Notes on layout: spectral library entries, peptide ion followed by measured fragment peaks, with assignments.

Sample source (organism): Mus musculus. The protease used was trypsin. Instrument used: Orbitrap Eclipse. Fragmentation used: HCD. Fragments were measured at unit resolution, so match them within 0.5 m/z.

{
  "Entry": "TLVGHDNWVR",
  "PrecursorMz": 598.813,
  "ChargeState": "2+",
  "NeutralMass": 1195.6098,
  "peaks": [[187.2,56,"a2"],[215.1,49,"b2"],[244.2,19],[314.0,5],[413.7,32,"y6²⁺"],[442.3,43,"y7²⁺ or y3-H2O"],[460.4,5,"y3"],[480.5,6],[483.1,11],[485.2,10],[491.8,76,"y8²⁺"],[508.3,7,"b5"],[513.9,5],[542.3,11],[548.2,16,"y9²⁺"],[549.4,7],[550.3,6],[574.1,9],[574.5,9],[576.6,6],[580.8,10],[590.0,24,"precursor-H2O²⁺"],[623.8,7],[659.3,5],[667.1,5],[689.4,23,"y5"],[695.0,5],[728.3,7],[746.3,13],[796.3,7],[826.5,21,"y6"],[866.4,5,"y7-NH3"],[883.5,100,"y7"],[897.5,15],[920.4,6],[923.4,9,"b8"],[982.5,66,"y8"],[983.4,7,"y8 iso1"],[1022.4,5,"b9"],[1026.5,9]]
}
Confidence: 99%

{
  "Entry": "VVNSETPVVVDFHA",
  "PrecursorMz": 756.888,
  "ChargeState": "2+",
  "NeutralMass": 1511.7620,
  "peaks": [[199.1,20,"b2"],[202.1,18],[226.0,17],[227.1,16],[313.2,25,"b3"],[325.2,15],[331.1,12],[374.2,13,"y3"],[397.2,12],[403.2,18],[414.1,13],[419.0,11],[430.1,12],[432.1,18],[489.2,22,"y4"],[588.3,18,"y5"],[630.1,12],[648.8,16],[663.5,14],[687.3,22,"y6"],[707.5,12,"y13²⁺"],[736.7,11],[740.4,12],[748.0,28,"precursor-H2O²⁺"],[791.5,14],[794.5,15],[800.4,12],[836.4,34],[837.2,18],[842.2,16],[883.6,100,"y8"],[901.5,18],[907.6,13,"b9-H2O"],[913.7,13],[935.4,56],[936.6,22],[984.6,44,"y9"],[1024.5,12,"b10"],[1034.6,13],[1048.6,31]]
}
Confidence: 99%